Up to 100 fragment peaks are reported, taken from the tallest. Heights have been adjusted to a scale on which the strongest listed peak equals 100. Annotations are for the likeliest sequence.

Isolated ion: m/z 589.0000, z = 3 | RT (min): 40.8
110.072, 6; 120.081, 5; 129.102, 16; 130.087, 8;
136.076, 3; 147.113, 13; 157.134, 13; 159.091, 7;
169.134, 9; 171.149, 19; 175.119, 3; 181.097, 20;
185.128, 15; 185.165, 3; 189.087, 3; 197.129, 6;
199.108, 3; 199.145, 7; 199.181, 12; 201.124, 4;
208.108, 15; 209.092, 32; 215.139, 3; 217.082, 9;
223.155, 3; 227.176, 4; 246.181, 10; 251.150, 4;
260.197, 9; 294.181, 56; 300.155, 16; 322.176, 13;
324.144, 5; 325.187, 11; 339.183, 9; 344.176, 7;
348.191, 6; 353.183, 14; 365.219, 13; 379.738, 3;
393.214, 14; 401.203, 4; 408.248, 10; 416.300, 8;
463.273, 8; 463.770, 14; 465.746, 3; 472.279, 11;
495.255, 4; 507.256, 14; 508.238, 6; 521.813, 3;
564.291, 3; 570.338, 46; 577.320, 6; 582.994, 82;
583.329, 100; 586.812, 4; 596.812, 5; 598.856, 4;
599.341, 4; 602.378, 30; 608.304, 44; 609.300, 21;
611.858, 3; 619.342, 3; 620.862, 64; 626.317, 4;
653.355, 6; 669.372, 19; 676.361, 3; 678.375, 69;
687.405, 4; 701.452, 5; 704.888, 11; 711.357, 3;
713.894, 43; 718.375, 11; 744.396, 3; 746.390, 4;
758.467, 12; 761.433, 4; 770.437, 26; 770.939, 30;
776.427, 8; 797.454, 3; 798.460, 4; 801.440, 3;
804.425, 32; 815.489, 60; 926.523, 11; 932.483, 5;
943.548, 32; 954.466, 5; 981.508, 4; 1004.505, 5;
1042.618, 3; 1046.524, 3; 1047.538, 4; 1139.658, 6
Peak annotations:
147.113: y1
260.197: y2
416.300: y3
602.378: y4
701.452: y5
758.467: y6
379.738: y6^2+
815.489: y7
408.248: y7^2+
943.548: y8
472.279: y8^2+
1042.618: y9
521.813: y9^2+
570.338: y10^2+
620.862: y11^2+
678.375: y12^2+
713.894: y13^2+
770.437: y14^2+
626.317: b6
129.102: y1-H2O
130.087: y1-NH3
798.460: y7-NH3
926.523: y8-NH3
611.858: y11-H2O^2+
669.372: y12-H2O^2+
704.888: y13-H2O^2+
761.433: y14-H2O^2+
208.108: b2-H2O
209.092: b2-NH3
322.176: b3-NH3
393.214: b4-NH3
507.256: b5-H2O
508.238: b5-NH3
608.304: b6-H2O
804.425: b8-H2O
932.483: b9-H2O
1046.524: b11-H2O
744.396: b14-H2O^2+
582.994: precursor-H2O^3+
157.134: int LA-CO
169.134: int PV-CO
181.097: int TP-H2O
185.128: int LA
189.087: int DT-CO
197.129: int PV
199.108: int TP
217.082: int DT
300.155: int LAD
325.187: int PVQ
401.203: int LADT
159.091: W immonium
583.329: precursor-H2O^3+ isotope
770.939: y14^2+ isotope
Top candidate: QPLADTPVQGGVWRIK
Chance of being right: 99%
Molecular formula: C80H129N23O22; Precursor error: +5.6 ppm; Explained intensity: 75%; Cleavages seen: 14 of 15; Source protein: Diphthine methyltransferase (DPH7, Q9BTV6); Protein positions: 274-289

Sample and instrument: In terms of species, the sample is from Homo sapiens. Proteins were proteolysed with trypsin. The spectra were recorded with HCD fragmentation.